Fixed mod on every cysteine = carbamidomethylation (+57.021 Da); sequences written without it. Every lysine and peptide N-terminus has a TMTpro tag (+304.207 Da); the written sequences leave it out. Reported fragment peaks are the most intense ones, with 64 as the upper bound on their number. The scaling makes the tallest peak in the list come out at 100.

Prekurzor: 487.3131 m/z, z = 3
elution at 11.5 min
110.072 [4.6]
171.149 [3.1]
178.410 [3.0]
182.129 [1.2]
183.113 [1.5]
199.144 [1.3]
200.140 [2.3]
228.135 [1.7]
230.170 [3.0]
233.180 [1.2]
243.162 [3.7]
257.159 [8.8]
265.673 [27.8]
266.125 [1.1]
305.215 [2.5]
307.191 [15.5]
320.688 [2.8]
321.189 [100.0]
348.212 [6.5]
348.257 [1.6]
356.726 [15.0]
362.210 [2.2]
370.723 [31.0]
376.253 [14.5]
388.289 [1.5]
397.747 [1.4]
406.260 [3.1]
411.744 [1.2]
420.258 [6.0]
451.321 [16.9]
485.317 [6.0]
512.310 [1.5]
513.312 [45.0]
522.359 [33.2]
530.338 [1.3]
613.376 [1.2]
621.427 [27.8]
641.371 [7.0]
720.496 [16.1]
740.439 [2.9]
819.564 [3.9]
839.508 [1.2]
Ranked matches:
1. AHQVVVAK (confidence 99%)
Mods: only the fixed ones | Molecular formula: C54[13C]14H116N14[15N]4O16 | Calculated mass: 1458.9168 Da | Backbone bonds with an ion: 7 of 7 | Observed mass: 1458.917 Da | Termini: one end was not made by the enzyme | Residues whose order the peaks leave open: none
Explained peaks: 321.19 [b3^2+] | 513.31 [b2] | 522.36 [y2] | 370.72 [b4^2+] | 621.43 [y3] | 451.32 [y1] | 720.50 [y4] | 376.25 [b1] | 257.16 [b2^2+] | 641.37 [b3] | 420.26 [b5^2+] | 485.32 [a2] | 110.07 [immonium H] | 819.56 [y5] | 171.15 [int. VV-CO] | 740.44 [b4] | 305.22 [intact tag] | 200.14 [int. QV-CO] | 362.21 [b4-NH3^2+] | 228.14 [int. QV] | 348.26 [a1] | 199.14 [int. VV] | 613.38 [a3] | 411.74 [b5-NH3^2+] | 839.51 [b5] | 266.13 [int. HQ]

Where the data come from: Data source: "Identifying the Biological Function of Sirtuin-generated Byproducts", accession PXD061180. The sample derives from Homo sapiens. Digestion enzyme: trypsin. Mass spectrometer: Orbitrap Fusion Lumos. Fragmentation method: HCD.